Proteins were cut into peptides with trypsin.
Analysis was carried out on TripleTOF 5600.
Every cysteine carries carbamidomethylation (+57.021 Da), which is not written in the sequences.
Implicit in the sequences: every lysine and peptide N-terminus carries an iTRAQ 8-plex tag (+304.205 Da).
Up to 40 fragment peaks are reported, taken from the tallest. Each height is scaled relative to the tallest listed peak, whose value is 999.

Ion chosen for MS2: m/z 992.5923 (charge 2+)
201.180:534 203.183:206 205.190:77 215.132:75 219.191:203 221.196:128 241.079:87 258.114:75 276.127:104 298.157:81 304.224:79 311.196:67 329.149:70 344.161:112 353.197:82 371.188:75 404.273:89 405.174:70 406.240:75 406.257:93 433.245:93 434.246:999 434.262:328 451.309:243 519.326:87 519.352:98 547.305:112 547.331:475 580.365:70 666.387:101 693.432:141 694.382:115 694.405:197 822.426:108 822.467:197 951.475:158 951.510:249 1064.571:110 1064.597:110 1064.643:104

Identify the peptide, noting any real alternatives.
ELFQELLNLEK [firm]

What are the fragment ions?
{"580.365": "y(2)", "693.432": "y(3)", "434.262": "b(1)", "547.331": "b(2)", "694.405": "b(3)", "822.467": "b(4)", "951.510": "b(5)", "1064.597": "b(6)", "406.257": "a(1)", "519.352": "a(2)", "405.174": "internal FQE"}

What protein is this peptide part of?
DIRAS family GTPase 2 (Diras2, A0A8I5ZKR8), residues 160 to 170.

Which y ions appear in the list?
y2 and y3.

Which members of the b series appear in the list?
b1, b2, b3, b4, b5 and b6.